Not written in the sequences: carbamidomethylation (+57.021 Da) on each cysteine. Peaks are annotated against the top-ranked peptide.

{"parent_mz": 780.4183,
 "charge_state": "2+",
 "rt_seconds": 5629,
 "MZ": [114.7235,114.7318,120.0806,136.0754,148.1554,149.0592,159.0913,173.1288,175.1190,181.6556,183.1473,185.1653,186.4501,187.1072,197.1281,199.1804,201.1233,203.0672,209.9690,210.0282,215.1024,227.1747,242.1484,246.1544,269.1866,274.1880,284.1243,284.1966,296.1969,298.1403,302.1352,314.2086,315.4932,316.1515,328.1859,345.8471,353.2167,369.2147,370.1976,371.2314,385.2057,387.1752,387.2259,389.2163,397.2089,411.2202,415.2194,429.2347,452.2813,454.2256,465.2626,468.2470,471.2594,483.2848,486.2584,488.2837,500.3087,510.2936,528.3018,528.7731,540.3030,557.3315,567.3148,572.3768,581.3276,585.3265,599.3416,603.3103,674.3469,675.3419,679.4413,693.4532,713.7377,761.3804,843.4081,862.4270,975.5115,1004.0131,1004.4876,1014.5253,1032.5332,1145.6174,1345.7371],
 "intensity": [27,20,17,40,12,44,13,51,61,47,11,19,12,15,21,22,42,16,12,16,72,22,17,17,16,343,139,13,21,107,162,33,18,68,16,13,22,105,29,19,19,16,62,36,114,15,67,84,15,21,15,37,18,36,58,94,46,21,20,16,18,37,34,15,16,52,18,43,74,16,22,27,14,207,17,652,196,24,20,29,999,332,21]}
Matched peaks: 173.13: SL-28 internal, 175.12: y1, 187.11: a2, 199.18: LL-28 internal, 201.12: SL internal, 203.07: DS internal, 215.10: b2, 227.17: LL internal, 274.19: y2, 284.12: b3-18, 284.20: LLG internal, 296.20: SLL-18 internal, 298.14: DSL-18 internal, 302.14: b3, 314.21: SLL internal, 316.15: DSL internal, 371.23: SLLG internal, 387.23: a4, 389.22: y3, 397.21: b4-18, 415.22: b4, 429.23: DSLL internal, 471.26: y4-17, 488.28: y4, 500.31: a5, 510.29: b5-18, 528.30: b5, 557.33: a6, 567.31: b6-18, 585.33: b6, 603.31: y5, 674.35: y6, 761.38: y7, 862.43: y8, 975.51: y9, 1014.53: y10-18, 1032.53: y10, 1145.62: y11, 1345.74: y13
Peptide: VDSLLGITSADVDVR (confidence 0.99)
PTMs: none; Elemental formula: C66H114N18O25; Monoisotopic mass: 1558.8203 Da; Precursor mass error: +1.2 ppm; Bond coverage: 13 of 14; Species: Mycobacterium tuberculosis; Residues the ladder does not order: V1-D2

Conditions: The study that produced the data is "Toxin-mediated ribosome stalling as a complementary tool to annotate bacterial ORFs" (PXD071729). Source species: Mycobacterium tuberculosis H37Rv. The digesting enzyme was trypsin. Measurements were performed with Orbitrap Eclipse as the instrument.